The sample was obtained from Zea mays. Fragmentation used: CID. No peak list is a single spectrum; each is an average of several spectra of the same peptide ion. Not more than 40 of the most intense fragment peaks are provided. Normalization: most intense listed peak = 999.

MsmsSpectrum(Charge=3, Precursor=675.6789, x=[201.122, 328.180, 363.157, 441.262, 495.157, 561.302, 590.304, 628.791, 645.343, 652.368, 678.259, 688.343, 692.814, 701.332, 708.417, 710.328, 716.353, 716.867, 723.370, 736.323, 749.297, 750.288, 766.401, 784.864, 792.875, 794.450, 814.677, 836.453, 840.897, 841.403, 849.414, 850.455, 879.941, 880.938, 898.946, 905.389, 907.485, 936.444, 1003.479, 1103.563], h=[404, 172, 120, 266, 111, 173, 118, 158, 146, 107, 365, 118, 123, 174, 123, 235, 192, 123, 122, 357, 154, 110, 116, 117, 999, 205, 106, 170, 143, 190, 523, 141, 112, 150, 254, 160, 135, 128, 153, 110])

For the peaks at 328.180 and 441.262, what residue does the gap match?
The interval measures 113.082 and matches leucine or isoleucine (L/I), residue mass 113.084.

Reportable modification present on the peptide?
Yes (carbamidomethylation on C16).

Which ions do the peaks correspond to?
678.26 (y5); 749.30 (y6); 905.39 (y8); 628.79 (y11++); 692.81 (y13++); 736.32 (y14++); 792.88 (y15++); 849.41 (y16++); 898.95 (y17++); 328.18 (b3); 441.26 (b4); 879.94 (b17++); 363.16 (y3-H2O); 840.90 (y16-NH3++); 201.12 (a2); 750.29 (y6 13C); 841.40 (y16-NH3++ 13C)

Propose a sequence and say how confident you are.
DLVILSGAHTIGVAHC(+57.02)NTF
How sure: confident

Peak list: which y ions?
y5, y6, y8, y11, y13, y14, y15, y16 and y17.